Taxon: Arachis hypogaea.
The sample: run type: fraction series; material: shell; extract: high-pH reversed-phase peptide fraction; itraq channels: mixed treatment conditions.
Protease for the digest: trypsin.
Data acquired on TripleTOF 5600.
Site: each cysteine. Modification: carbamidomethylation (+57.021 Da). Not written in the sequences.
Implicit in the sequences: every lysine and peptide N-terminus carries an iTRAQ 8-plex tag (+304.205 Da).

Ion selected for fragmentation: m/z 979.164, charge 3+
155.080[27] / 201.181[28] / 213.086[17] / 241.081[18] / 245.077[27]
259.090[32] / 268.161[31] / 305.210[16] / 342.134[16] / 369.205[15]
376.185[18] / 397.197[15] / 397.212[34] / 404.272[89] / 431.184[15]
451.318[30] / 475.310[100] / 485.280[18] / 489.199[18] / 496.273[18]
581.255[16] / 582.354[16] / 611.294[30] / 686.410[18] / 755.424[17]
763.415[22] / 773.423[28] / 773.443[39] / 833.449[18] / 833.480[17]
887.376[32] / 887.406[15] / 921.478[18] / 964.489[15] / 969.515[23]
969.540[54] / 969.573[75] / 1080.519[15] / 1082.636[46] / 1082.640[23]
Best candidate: VAPNSPVIFDVSLEYIPGLEVDEE - fairly confident
Modified residues: only the fixed ones
Calculated mass: 2934.5057 Da
Bond coverage: 6 of 23
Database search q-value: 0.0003
Measured neutral mass: 2934.470 Da
Residues the ladder does not order: V1-A2, P3-N4, P6-V7, F9-I16, P17-E24
Annotated peaks:
- y2-H2O, 259.09
- cleaved tag, 305.21
- IFD internal, 376.19
- b2, 475.31
- PGLEV internal, 496.27
- b4, 686.41
- b5-H2O, 755.42
- b5, 773.44
- y8, 887.41
- b7, 969.57
- b8, 1082.64